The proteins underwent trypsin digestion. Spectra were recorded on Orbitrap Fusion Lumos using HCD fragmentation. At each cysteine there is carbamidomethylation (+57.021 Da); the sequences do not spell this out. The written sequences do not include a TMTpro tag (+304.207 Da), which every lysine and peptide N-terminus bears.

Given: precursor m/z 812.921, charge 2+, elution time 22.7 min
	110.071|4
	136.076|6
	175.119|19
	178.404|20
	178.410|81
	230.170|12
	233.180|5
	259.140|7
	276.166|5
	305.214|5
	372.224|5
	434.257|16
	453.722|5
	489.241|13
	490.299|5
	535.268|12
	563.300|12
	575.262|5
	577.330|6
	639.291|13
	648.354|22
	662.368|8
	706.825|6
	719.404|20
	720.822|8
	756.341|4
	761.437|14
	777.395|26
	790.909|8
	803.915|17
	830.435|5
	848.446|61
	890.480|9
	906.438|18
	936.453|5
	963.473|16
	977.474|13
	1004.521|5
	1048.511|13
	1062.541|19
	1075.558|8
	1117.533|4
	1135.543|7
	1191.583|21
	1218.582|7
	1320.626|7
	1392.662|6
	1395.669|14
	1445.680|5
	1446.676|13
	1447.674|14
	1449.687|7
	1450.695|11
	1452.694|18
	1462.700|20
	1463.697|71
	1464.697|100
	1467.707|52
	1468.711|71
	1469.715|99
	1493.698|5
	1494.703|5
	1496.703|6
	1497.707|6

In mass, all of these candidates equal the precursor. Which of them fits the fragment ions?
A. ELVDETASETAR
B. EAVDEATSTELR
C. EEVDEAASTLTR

Candidate C. Matched b and y ions by option: 6 for A, 8 for B and 17 for C.

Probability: 0.99
Fragment ions:
175.119 → y1
259.140 → y2-NH3
276.166 → y2
305.214 → cleaved tag
372.224 → y3-NH3
434.257 → b1
490.299 → y4
563.300 → b2
577.330 → y5
662.368 → b3
719.404 → y7
777.395 → b4
803.915 → prec-H2O++
830.435 → y8-H2O
848.446 → y8
906.438 → b5
963.473 → y9
977.474 → b6
1048.511 → b7
1062.541 → y10
1117.533 → b8-H2O
1135.543 → b8
1191.583 → y11
1218.582 → b9-H2O